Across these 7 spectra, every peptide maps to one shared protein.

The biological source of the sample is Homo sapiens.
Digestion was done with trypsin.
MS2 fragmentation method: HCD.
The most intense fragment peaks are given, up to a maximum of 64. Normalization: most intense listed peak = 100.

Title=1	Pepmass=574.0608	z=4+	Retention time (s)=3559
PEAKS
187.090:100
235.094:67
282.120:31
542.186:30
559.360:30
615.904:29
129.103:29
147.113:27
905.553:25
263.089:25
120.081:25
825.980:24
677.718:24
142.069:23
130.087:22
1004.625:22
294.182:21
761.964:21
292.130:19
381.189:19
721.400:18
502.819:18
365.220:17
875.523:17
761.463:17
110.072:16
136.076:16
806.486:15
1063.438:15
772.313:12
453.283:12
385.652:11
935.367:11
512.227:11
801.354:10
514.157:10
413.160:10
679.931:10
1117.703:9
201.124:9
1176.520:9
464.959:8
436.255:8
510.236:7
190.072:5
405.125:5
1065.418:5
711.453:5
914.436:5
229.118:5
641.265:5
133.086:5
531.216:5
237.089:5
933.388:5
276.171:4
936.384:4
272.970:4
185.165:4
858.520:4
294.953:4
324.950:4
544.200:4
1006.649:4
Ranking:
#1 MMSGHVEYQILVVTRLAAFK: 99%
Marked peaks: 235.09 a2 | 282.12 internal SGH | 559.36 y10^2+ | 615.90 y11^2+ | 129.10 y1-18 | 147.11 y1 | 905.55 y8 | 263.09 b2 | 120.08 immonium F | 825.98 y14^2+ | 677.72 y18^3+ | 130.09 y1-17 | 1004.63 y9 | 294.18 y2 | 761.96 y13^2+ iso1 | 292.13 internal YQ | 381.19 internal SGHV | 721.40 y19^3+ | 502.82 y9^2+ | 365.22 y3 | 875.52 y15^2+ | 761.46 y13^2+ | 110.07 immonium H | 136.08 immonium Y | 806.49 y7 | 1063.44 b9 | 772.31 b7 | 453.28 y8^2+ | 935.37 b8 | 413.16 internal MSGH | 679.93 y12^2+ | 1117.70 y10 | 201.12 internal VT | 1176.52 b10 | 436.26 y4 | 229.12 internal VE | 276.17 y2-18 | 544.20 b5

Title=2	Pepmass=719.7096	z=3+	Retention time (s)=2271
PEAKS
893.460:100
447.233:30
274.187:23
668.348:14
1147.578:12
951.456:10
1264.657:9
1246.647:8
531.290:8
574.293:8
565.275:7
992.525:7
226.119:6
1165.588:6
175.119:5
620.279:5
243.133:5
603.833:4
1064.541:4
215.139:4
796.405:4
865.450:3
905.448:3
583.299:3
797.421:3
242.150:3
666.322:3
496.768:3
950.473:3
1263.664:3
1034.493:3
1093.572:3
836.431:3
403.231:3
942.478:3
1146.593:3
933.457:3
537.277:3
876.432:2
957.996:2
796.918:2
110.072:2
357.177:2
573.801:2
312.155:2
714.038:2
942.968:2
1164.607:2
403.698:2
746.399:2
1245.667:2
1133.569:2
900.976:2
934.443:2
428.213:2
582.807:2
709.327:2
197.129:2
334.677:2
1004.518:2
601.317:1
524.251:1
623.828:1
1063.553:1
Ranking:
#1 LQ[+0.9840]NAHTGLDLTVPQHQEVR: 95%
#2 LQN[+0.9840]AHTGLDLTVPQHQEVR: 5%
Marked peaks for the leading candidate: 893.46 y7 | 447.23 y7^2+ | 274.19 y2 | 668.35 y5 | 1147.58 b11-18 | 951.46 b9 | 1264.66 b12 | 1246.65 b12-18 | 531.29 y4 | 574.29 b11-18^2+ | 565.28 b5 | 992.53 y8 | 226.12 internal PQ | 1165.59 b11 | 175.12 y1 | 620.28 internal PQHQE | 243.13 b2 | 603.83 y10^2+ | 1064.54 b10 | 215.14 a2 | 796.41 y6 | 865.45 y15^2+ | 583.30 b11^2+ | 797.42 y14^2+ iso1 | 666.32 b6 | 496.77 y8^2+ | 1093.57 y9 | 836.43 b8 | 403.23 y3 | 942.48 b17^2+ | 537.28 a5 | 876.43 y7-17 | 958.00 y17^2+ | 796.92 y14^2+ | 110.07 immonium H | 357.18 b3 | 714.04 prec-17^3+ | 746.40 y13^2+ | 900.98 y16^2+ | 428.21 b4 | 197.13 internal VP | 334.68 y5^2+ | 623.83 b12-18^2+

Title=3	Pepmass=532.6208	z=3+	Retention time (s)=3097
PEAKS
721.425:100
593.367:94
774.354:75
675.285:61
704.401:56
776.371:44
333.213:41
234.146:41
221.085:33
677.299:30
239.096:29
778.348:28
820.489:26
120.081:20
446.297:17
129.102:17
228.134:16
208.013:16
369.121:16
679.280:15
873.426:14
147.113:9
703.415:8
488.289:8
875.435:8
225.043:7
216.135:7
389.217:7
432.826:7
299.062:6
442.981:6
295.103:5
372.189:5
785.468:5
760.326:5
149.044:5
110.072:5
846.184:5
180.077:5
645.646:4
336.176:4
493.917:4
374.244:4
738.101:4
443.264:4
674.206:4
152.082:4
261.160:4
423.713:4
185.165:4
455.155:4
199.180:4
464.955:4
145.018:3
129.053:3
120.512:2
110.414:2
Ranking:
#1 [+42.0106]-HRPEDVVQFLVSK: 99%
Marked peaks: 721.43 y6 | 593.37 y5 | 704.40 y6-17 | 776.37 b6 | 333.21 y3 | 234.15 y2 | 677.30 b5 | 820.49 y7 | 120.08 immonium F | 446.30 y4 | 129.10 y1-18 | 228.13 internal VQ | 147.11 y1 | 703.42 y6-18 | 488.29 internal VQFL | 875.44 b7 | 216.14 y2-18 | 389.22 internal QFL | 110.07 immonium H | 180.08 b1 | 336.18 b2 | 152.08 a1 | 261.16 internal FL

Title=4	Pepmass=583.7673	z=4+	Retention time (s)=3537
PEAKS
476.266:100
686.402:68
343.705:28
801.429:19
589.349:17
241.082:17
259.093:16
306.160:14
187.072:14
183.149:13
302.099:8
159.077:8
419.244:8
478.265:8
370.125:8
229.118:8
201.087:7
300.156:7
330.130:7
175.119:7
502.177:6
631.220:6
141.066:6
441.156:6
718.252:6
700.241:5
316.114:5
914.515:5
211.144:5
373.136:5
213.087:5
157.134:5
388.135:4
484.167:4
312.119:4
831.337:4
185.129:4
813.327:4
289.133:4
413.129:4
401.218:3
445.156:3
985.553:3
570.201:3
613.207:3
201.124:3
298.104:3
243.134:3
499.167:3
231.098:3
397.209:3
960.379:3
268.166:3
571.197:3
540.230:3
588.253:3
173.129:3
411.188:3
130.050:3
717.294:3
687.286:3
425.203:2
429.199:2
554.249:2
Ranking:
#1 GEDAEESLEEEEALDPLGIMR: 99%
Marked peaks: 476.27 y4 | 686.40 y6 | 343.71 y6^2+ | 801.43 y7 | 589.35 y5 | 241.08 internal EE-18 | 259.09 internal EE | 306.16 y2 | 187.07 b2 | 183.15 internal PL-28 | 302.10 b3 | 159.08 a2 | 419.24 y3 | 370.13 internal EEE-18 | 229.12 internal LD | 201.09 internal AE | 300.16 internal ALD | 330.13 internal AEE | 175.12 y1 | 502.18 b5 | 631.22 b6 | 718.25 b7 | 700.24 b7-18 | 316.11 internal EDA | 914.52 y8 | 211.14 internal PL | 373.14 b4 | 213.09 internal DP | 157.13 internal AL-28 | 388.14 internal EEE | 484.17 b5-18 | 312.12 internal AEE-18 | 831.34 b8 | 185.13 internal AL | 813.33 b8-18 | 289.13 y2-17 | 401.22 y7^2+ | 445.16 internal EDAE | 985.55 y9 | 613.21 b6-18 | 201.12 internal SL | 298.10 internal EDA-18 | 243.13 internal LE | 231.10 internal EE-28 | 397.21 internal ALDP | 960.38 b9 | 268.17 internal PLG | 173.13 internal SL-28 | 429.20 internal EALD

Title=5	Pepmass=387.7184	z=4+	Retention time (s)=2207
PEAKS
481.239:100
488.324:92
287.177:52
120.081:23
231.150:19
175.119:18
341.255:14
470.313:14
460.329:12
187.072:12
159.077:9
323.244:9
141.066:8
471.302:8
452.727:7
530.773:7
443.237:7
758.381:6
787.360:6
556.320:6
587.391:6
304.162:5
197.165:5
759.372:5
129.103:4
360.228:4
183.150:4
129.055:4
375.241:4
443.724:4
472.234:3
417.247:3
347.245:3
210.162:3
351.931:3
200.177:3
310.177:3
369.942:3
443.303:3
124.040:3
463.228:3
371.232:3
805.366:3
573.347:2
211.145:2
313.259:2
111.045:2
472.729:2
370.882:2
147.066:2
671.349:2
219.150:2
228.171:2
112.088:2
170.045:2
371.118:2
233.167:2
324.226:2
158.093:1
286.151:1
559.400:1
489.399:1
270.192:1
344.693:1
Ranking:
#1 KVLFVGESDIRER: 99%
Marked peaks: 481.24 y8^2+ | 488.32 b4 | 287.18 y4^2+ | 120.08 immonium F | 175.12 y1 | 341.26 b3 | 470.31 b4-18 | 460.33 a4 | 187.07 internal GE | 159.08 internal GE-28 | 323.24 b3-18 | 471.30 b4-17 | 452.73 y7^2+ | 530.77 y9^2+ | 443.24 y3-17 | 758.38 y6-17 | 556.32 y4-17 | 587.39 b5 | 304.16 y2 | 360.23 internal VLF | 443.72 y7-18^2+ | 472.23 y8-18^2+ | 417.25 internal LFVG | 210.16 b2-18 | 200.18 a2 | 573.35 y4 | 211.15 b2-17 | 313.26 a3 | 472.73 y8-17^2+ | 671.35 y5-17 | 228.17 b2 | 112.09 immonium R-17 | 324.23 b3-17 | 158.09 y1-17 | 286.15 y2-18 | 559.40 a5 | 270.19 internal IR | 344.69 y5^2+

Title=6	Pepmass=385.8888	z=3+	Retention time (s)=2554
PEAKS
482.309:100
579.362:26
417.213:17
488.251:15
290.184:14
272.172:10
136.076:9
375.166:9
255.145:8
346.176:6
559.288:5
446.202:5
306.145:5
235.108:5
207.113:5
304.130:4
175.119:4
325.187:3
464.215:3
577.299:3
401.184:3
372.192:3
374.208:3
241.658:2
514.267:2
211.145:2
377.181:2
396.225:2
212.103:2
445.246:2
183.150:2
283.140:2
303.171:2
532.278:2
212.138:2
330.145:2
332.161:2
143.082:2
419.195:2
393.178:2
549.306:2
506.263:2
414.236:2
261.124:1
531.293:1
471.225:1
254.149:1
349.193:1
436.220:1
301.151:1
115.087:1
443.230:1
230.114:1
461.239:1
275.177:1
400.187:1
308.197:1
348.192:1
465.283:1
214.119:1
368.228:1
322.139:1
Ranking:
#1 YAAASLPPLPR: 99%
Marked peaks: 482.31 y4 | 579.36 y5 | 290.18 y5^2+ | 272.17 y2 | 136.08 immonium Y | 255.15 y2-17 | 559.29 b6-18 | 446.20 b5-18 | 306.15 b3 | 235.11 b2 | 207.11 a2 | 175.12 y1 | 464.22 b5 | 577.30 b6 | 241.66 y4^2+ | 211.15 internal LP | 377.18 b4 | 212.10 internal AAS-18 | 183.15 internal LP-28 | 143.08 internal AA | 549.31 a6 | 436.22 a5 | 301.15 internal AAAS | 115.09 internal AA-28 | 230.11 internal AAS | 308.20 internal LPP | 465.28 y4-17 | 214.12 internal AAA | 368.23 y3-17

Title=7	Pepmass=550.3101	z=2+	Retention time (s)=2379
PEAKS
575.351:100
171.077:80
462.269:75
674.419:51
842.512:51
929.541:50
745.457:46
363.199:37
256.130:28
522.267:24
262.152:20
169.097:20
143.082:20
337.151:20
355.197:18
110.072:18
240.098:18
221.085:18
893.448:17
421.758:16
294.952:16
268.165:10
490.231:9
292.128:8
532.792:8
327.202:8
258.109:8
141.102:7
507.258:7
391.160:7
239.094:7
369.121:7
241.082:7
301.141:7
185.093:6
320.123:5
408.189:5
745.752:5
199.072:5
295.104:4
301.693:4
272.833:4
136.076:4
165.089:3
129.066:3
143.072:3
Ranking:
#1 [+42.0106]-QSPAVLVTSR: 99%
Marked peaks: 575.35 y5 | 171.08 b1 | 462.27 y4 | 674.42 y6 | 842.51 y8 | 929.54 y9 | 745.46 y7 | 363.20 y3 | 256.13 internal SPA | 262.15 y2 | 169.10 internal PA | 143.08 a1 | 337.15 b3-18 | 355.20 internal SPAV | 240.10 b2-18 | 421.76 y8^2+ | 268.17 internal PAV | 258.11 b2 | 141.10 internal PA-28 | 507.26 b5-18 | 241.08 b2-17 | 185.09 internal SP | 408.19 b4-18

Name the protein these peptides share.
HCLS1-binding protein 3 (HS1BP3, Q53T59).

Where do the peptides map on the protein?
QSPAVLVTSR (2-11), LQNAHTGLDLTVPQHQEVR (13-31), MMSGHVEYQILVVTRLAAFK (34-53), HRPEDVVQFLVSK (57-69), YAAASLPPLPR (85-95), KVLFVGESDIRER (96-108), GEDAEESLEEEEALDPLGIMR (188-208).

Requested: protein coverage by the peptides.
The covered part amounts to 107 of 392 residues (27%).